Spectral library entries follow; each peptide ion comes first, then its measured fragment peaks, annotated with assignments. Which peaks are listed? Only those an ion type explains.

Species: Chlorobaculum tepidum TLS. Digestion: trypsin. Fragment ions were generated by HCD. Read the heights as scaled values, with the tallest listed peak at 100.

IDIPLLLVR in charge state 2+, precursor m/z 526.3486
<peaks>
183.149 8 (int. IP-CO)
201.123 9 (a2)
211.144 8 (int. IP)
227.175 2 (int. LL)
229.118 25 (b2)
314.207 1 (a3)
324.228 6 (int. IPL)
326.172 1 (int. DIP)
342.203 2 (b3)
355.750 17 (y6 2+)
387.272 6 (y3)
437.313 3 (int. IPLL)
483.327 2 (y4-NH3)
500.355 16 (y4)
613.439 16 (y5)
693.466 3 (y6-NH3)
710.492 100 (y6)
823.576 14 (y7)
938.602 16 (y8)
</peaks>
Confidence: 0.99